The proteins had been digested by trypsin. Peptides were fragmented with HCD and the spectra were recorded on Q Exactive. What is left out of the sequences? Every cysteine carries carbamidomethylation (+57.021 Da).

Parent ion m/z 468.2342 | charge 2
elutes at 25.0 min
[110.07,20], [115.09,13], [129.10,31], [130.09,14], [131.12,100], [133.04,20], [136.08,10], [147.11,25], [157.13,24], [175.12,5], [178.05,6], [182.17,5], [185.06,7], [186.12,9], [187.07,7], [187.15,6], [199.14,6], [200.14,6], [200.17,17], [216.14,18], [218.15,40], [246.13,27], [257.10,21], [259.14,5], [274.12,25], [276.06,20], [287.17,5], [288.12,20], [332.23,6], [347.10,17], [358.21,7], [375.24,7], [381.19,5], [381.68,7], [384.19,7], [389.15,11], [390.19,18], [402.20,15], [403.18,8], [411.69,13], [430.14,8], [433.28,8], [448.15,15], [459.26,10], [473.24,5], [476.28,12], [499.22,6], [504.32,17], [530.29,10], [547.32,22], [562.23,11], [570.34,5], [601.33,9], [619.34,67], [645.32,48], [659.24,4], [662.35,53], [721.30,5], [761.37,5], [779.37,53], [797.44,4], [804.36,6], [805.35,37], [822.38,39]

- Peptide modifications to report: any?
  Yes, this peptide has citrullination on R6.

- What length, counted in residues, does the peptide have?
  The peptide is 8 residues long.

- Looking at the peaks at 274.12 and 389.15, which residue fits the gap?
  The interval measures 115.03 and matches aspartate (D), residue mass 115.03.

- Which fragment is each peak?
  147.11: y1
218.15: y2
375.24: y3
476.28: y4
547.32: y5
662.35: y6
822.38: y7
411.69: y7++
274.12: b2
389.15: b3
129.10: y1-H2O
130.09: y1-NH3
358.21: y3-NH3
459.26: y4-NH3
530.29: y5-NH3
645.32: y6-NH3
804.36: y7-H2O
805.35: y7-NH3
403.18: y7-NH3++
246.13: a2
288.12: int(DAT)
347.10: int(CDA)
448.15: int(CDAT)
133.04: imm. C(cam)

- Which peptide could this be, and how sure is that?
  1. LCDATR(cit)AK (confidence 90%)